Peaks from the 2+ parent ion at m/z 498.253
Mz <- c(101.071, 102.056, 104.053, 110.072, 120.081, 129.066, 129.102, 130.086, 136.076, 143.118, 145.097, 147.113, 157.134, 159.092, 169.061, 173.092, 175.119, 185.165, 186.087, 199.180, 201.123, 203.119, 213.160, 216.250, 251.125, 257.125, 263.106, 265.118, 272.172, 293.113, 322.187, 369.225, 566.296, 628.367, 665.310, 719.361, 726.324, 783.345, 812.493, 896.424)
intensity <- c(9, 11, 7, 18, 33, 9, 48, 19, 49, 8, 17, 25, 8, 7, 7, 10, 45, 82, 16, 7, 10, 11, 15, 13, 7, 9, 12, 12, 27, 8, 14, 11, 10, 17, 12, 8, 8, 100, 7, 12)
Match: VIGC(cam)YLDR, 0.99
Modified residues: carbamidomethylation on C4
Molecular formula: C43H70N12O13S
Intensity explained: 42%
Bonds covered: 5 of 7
From protein: NADH dehydrogenase [ubiquinone] 1 beta subcomplex subunit 1 (NDUFB1, O75438)
Position in protein: 22-29
Precursor neutral mass: 994.491 Da
Termini: one end was not made by the enzyme
Residues whose order the peaks leave open: Y5-D7
Fragment assignments:
* 136.076 = imm. Y
* 175.119 = y(1)
* 185.165 = a(2)
* 213.160 = b(2)
* 566.296 = y(4)
* 726.324 = y(5)
* 783.345 = y(6)
* 896.424 = y(7)

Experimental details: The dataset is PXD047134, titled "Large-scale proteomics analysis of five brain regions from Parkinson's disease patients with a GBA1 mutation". Species of origin: Homo sapiens. Non-targeted proteomics of post-mortem brain tissue from Parkinson's disease patients with a GBA1 mutation, idiopathic Parkinson's disease patients and matched controls. The study asks how protein levels and pathways differ between these groups across five brain regions. Experimental condition: material: brain tissue; clinical group: idiopathic Parkinson's disease. The protease here was trypsin. Mass spectrometer Q Exactive HF, fragmentation HCD.